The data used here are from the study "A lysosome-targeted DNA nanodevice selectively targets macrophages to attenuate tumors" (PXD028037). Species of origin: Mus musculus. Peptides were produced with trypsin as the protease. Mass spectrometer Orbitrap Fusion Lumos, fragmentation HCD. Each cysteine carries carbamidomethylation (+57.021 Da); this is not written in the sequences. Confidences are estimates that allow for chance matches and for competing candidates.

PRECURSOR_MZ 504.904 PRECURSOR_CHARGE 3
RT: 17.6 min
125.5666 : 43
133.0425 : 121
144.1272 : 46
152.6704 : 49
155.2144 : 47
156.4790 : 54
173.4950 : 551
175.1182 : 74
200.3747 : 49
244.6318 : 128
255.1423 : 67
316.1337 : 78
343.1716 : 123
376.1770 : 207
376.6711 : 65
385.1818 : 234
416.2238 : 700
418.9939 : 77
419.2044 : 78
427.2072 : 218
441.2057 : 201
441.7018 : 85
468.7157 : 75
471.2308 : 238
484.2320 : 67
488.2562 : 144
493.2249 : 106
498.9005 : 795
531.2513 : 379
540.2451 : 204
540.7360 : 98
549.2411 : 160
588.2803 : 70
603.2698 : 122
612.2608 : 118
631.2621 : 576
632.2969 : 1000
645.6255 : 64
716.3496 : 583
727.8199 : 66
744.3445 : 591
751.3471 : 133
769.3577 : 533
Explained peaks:
m/z 175.1182: y1
m/z 416.2238: y4
m/z 531.2513: y5
m/z 632.2969: y6
m/z 769.3577: y7
m/z 385.1818: y7^2+
m/z 343.1716: b3
m/z 471.2308: b4
m/z 631.2621: b5
m/z 316.1337: b5^2+
m/z 744.3445: b6
m/z 441.2057: b7^2+
m/z 549.2411: b9^2+
m/z 255.1423: y2-NH3
m/z 751.3471: y7-H2O
m/z 376.1770: y7-H2O^2+
m/z 376.6711: y7-NH3^2+
m/z 612.2608: b11-H2O^2+
m/z 603.2698: a5
m/z 716.3496: a6
m/z 498.9005: prec-H2O^3+
m/z 133.0425: immonium C(cam)
First choice: RGEQCIHTDSGPR (prob. 99%)
PTMs: only the fixed ones | Elemental formula: C59H97N23O22S | Explained intensity: 75% | Bonds covered: 8 of 12 | From protein: Neurogenic locus notch homolog protein 2 (Notch2, O35516) | Residues: 1353-1365 | Neutral mass: 1511.690 Da | Order taken from the database: R1-E3, S10-P12